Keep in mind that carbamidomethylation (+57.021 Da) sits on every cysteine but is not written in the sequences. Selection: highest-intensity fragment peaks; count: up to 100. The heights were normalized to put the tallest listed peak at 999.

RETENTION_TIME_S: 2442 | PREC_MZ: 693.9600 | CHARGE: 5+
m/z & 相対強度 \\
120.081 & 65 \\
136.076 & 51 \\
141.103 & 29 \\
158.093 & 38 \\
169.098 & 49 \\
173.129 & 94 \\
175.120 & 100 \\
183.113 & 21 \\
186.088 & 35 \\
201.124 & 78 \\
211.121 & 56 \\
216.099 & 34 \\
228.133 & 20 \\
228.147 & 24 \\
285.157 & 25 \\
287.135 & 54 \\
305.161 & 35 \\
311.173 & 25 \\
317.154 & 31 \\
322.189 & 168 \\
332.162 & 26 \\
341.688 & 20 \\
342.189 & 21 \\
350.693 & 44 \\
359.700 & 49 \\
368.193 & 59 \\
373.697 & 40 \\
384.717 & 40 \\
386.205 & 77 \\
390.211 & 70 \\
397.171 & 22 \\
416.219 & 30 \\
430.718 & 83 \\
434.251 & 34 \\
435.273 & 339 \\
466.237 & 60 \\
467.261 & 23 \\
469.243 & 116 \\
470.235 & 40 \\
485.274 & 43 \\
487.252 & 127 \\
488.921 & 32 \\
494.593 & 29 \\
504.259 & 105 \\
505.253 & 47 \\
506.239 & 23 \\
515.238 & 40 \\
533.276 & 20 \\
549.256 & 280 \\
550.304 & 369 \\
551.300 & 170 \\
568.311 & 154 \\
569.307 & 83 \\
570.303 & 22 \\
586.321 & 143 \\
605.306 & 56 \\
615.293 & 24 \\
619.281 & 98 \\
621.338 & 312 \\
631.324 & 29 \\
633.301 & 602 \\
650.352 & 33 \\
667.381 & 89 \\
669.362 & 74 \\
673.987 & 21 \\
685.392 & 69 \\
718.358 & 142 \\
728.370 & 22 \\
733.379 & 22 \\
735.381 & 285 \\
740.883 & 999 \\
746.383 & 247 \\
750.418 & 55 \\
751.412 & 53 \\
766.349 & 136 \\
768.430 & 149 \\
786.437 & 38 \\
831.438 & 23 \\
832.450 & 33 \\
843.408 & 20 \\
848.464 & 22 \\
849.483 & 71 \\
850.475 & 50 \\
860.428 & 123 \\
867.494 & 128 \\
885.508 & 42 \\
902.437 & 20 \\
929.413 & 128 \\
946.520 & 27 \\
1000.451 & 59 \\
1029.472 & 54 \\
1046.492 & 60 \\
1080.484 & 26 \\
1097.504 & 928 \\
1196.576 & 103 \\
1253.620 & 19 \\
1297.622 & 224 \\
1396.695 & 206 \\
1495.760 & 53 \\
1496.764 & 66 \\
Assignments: y1 175.120, y3 390.211, y5 619.281, y6 766.349, y7 929.413, y8 1000.451, y9 1097.504, y9²⁺ 549.256, y10 1196.576, y11 1297.622, b8²⁺ 487.252, y1-NH3 158.093, y9-NH3 1080.484, y13-H2O²⁺ 746.383, int(LGG) 228.133, int(PAY) 332.162, F immonium 120.081, Y immonium 136.076
Peptide candidates: {"[Acetyl]-TKMKEIAEAYLGGKVHSAVITVPAYFNDSQR": "90%"}
Modifications: acetylation on the N-terminus; Calculated mass: 3464.7762 Da; Share of listed intensity explained: 27%; Cleavages seen: 10 of 30; Source protein: Heat shock-related 70 kDa protein 2 (HSPA2, P54652); Taxon: Homo sapiens; Stretches of unproven order: T1-E8, A9-I20, N27-D28, S29-Q30

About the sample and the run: Source organism: Homo sapiens. Fragmented by HCD.